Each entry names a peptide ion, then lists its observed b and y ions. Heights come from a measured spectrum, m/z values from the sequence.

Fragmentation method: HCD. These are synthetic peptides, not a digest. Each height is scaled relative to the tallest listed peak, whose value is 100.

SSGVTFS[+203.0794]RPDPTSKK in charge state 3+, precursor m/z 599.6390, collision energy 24
147.113|2 = y1
175.071|20 = b2
232.093|10 = b3
331.161|16 = b4
432.209|2 = b5
560.340|35 = y5
609.820|7 = y9^2
683.354|20 = y10^2
733.878|100 = y11^2
783.412|13 = y12^2
811.923|80 = y13^2

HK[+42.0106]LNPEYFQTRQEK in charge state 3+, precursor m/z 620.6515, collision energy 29
147.113|34 = y1
268.153|9 = b4^2
276.155|15 = y2
308.172|61 = b2
316.679|13 = b5^2
331.185|2 = y5^2
381.201|18 = b6^2
395.214|8 = y6^2
421.256|10 = b3
462.732|3 = b7^2
468.749|14 = y7^2
535.299|100 = b4
550.280|33 = y8^2
560.315|7 = y4
661.363|28 = y5
663.328|49 = y10^2
720.349|18 = y11^2
728.870|13 = b11^2
761.394|53 = b6
776.891|46 = y12^2
789.421|37 = y6
792.900|8 = b12^2
857.421|16 = b13^2
861.944|33 = y13^2
924.457|25 = b7
936.490|43 = y7
1071.526|4 = b8
1099.553|42 = y8
1325.648|6 = y10

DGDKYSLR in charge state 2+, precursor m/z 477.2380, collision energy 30
173.056|10 = b2
175.119|19 = y1
288.083|6 = b3
288.203|4 = y2
333.700|27 = y5^2
375.235|43 = y3
391.214|13 = y6^2
416.178|2 = b4
419.725|71 = y7^2
538.298|100 = y4
579.241|4 = b5
666.273|3 = b6
666.393|19 = y5
779.357|2 = b7
781.420|6 = y6